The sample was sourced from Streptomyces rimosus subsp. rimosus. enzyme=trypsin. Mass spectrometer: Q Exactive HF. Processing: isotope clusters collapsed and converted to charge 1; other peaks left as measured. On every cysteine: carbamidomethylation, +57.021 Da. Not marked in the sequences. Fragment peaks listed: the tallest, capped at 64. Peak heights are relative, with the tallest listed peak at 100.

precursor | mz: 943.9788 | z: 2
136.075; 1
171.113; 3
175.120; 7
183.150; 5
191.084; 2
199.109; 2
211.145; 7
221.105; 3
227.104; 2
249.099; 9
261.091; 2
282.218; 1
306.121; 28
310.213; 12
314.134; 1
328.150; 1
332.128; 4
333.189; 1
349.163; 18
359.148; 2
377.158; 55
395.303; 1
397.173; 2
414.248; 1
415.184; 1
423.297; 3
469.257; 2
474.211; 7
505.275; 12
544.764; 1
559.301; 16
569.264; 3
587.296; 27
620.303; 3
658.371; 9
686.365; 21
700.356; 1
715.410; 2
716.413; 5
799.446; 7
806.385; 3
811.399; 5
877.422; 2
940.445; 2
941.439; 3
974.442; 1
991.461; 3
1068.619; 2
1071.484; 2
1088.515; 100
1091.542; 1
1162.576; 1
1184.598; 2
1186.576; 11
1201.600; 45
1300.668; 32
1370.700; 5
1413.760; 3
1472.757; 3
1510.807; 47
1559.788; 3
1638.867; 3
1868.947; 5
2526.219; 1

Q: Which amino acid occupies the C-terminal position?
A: R, that is, arginine.

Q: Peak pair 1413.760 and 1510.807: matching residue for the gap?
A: Difference 97.047, in line with proline (P) (residue mass 97.053).

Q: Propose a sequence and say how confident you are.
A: (pyro)-QHGAPLVLPNAWDTASAR - very strong, 99%

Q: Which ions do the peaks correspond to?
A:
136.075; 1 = unknown
171.113; 3 = unknown
175.120; 7 = y1
183.150; 5 = internal PL-CO
191.084; 2 = unknown
199.109; 2 = unknown
211.145; 7 = internal PL
221.105; 3 = a2
227.104; 2 = unknown
249.099; 9 = b2
261.091; 2 = unknown
282.218; 1 = unknown
306.121; 28 = b3
310.213; 12 = internal PLV
314.134; 1 = unknown
328.150; 1 = unknown
332.128; 4 = unknown
333.189; 1 = y3
349.163; 18 = a4
359.148; 2 = b4-H2O
377.158; 55 = b4
395.303; 1 = unknown
397.173; 2 = unknown
414.248; 1 = unknown
415.184; 1 = unknown
423.297; 3 = internal PLVL
469.257; 2 = unknown
474.211; 7 = b5
505.275; 12 = y5
544.764; 1 = y10++
559.301; 16 = a6
569.264; 3 = unknown
587.296; 27 = b6
620.303; 3 = y6
658.371; 9 = a7
686.365; 21 = b7
700.356; 1 = unknown
715.410; 2 = unknown
716.413; 5 = unknown
799.446; 7 = b8
806.385; 3 = y7
811.399; 5 = unknown
877.422; 2 = y8
940.445; 2 = unknown
941.439; 3 = unknown
974.442; 1 = y9-NH3
991.461; 3 = y9
1068.619; 2 = unknown
1071.484; 2 = y10-NH3
1088.515; 100 = y10
1091.542; 1 = unknown
1162.576; 1 = unknown
1184.598; 2 = unknown
1186.576; 11 = unknown
1201.600; 45 = y11
1300.668; 32 = y12
1370.700; 5 = unknown
1413.760; 3 = y13
1472.757; 3 = unknown
1510.807; 47 = y14
1559.788; 3 = unknown
1638.867; 3 = y16
1868.947; 5 = unknown
2526.219; 1 = unknown

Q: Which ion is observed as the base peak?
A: What appears at m/z 1088.515 is y10, namely the last 10 residues (PNAWDTASAR), charge 1+.

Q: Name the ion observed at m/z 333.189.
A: m/z 333.189 corresponds to y3, i.e. the last 3 residues (SAR), charge 1+.

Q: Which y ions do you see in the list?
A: y1, y3, y5, y6, y7, y8, y9, y10, y11, y12, y13, y14 and y16.

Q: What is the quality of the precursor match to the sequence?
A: m/z (calc) = 943.9790; error = -0.2 ppm.